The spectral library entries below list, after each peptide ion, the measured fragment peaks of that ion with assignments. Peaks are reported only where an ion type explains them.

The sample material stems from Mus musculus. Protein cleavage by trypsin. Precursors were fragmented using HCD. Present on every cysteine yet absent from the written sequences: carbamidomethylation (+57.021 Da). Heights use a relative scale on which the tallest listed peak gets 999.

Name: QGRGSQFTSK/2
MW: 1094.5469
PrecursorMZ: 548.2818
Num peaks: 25
101.071 169 a1
101.108 38 immonium K
120.081 606 immonium F
129.103 999 y1-H2O
130.087 475 y1-NH3
147.113 715 y1
216.134 250 y2-H2O
234.145 541 y2
298.649 54 b6-H2O++
307.654 66 b6++
335.193 166 y3
342.189 62 b3
422.706 50 b8-H2O++
482.259 75 y4
486.241 59 b5
539.275 199 prec-H2O++
539.767 135 prec-NH3++
586.306 139 a6
597.273 132 b6-NH3
614.300 449 b6
733.374 381 a7
761.370 250 b7
834.426 257 a8
844.401 154 b8-H2O
862.412 52 b8
Certainty: almost certain

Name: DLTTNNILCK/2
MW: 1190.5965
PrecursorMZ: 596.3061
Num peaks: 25
129.102 150 y1-H2O
130.086 159 y1-NH3
147.113 235 y1
197.129 35 int. LT-H2O
201.124 999 a2
215.139 27 int. LT
216.098 34 int. TN
228.135 23 int. NI
229.093 37 int. NN
229.119 153 b2
274.122 69 int. LC
289.133 83 y2-H2O
307.143 311 y2
312.155 60 b3-H2O
330.141 32 int. TNN
330.166 29 b3
342.177 106 int. NNI
420.228 244 y3
431.188 59 int. TTNN
533.312 27 y4
647.353 37 y5
744.372 29 y6-NH3
761.398 105 y6
862.446 129 y7
963.490 85 y8
Certainty: almost certain

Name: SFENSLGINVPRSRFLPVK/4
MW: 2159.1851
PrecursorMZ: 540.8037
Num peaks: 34
102.056 77 immonium E
120.081 416 immonium F
129.102 124 y1-H2O
130.087 116 y1-NH3
143.118 53 int. LG-CO
147.113 141 y1
171.113 25 int. LG
173.129 138 int. SL-CO
174.088 34 int. NS-CO
201.124 43 int. SL
202.082 51 int. NS
207.113 999 a2
226.082 65 int. EN-H2O
235.108 144 b2
244.093 29 int. EN
249.124 46 int. FE-CO
277.119 22 int. FE
285.156 44 int. GIN
343.234 47 y3
494.968 34 y13+++
495.303 40 y13+++ 13C
648.383 27 y11-NH3++
656.896 78 y11++
713.439 54 y12++
713.940 60 y12++ 13C
732.945 23 y13-H2O++
733.439 70 y13-NH3++
741.949 464 y13++
798.491 106 y14++
798.992 113 y14++ 13C
833.501 25 y15-NH3++
842.007 120 y15++
899.027 25 y16++
1082.649 31 y9-NH3
Certainty: almost certain

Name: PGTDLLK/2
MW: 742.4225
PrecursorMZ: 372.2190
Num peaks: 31
127.087 204 a2
129.102 832 y1-H2O
130.086 999 y1-NH3
141.066 87 int. GT-H2O
147.113 987 y1
155.082 380 b2
159.076 53 int. GT
199.181 88 int. LL-CO
201.124 104 int. DL-CO
217.082 75 int. TD
227.175 47 int. LL
228.134 36 a3
229.118 90 int. DL
238.118 104 b3-H2O
242.186 76 y2-H2O
256.093 301 int. GTD-H2O
256.129 237 b3
260.197 480 y2
274.103 484 int. GTD
312.155 29 int. TDL-H2O
330.166 179 int. TDL
353.145 355 b4-H2O
363.212 35 prec-H2O++
387.187 406 int. GTDL
456.245 393 a5
466.230 142 b5-H2O
484.240 233 b5
488.308 77 y4
589.355 110 y5
628.366 92 y6-H2O
646.377 711 y6
Certainty: almost certain

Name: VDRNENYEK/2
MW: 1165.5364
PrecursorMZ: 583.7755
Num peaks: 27
102.055 293 immonium E
129.102 632 y1-H2O
130.086 541 y1-NH3
136.076 999 immonium Y
147.113 587 y1
187.108 29 a2
215.103 44 b2
258.145 361 y2-H2O
265.118 30 int. YE-CO
276.156 125 y2
293.115 27 int. YE
364.670 59 b6++
371.204 100 b3
439.218 51 y3
476.729 124 y7++
485.248 35 b4
514.237 112 int. RNEN
586.294 163 a5
614.289 229 b5
700.337 54 a6
711.302 51 b6-NH3
728.332 700 b6
778.342 58 y6-H2O
863.401 577 a7
891.395 279 b7
992.448 227 a8
1020.439 188 b8
Certainty: almost certain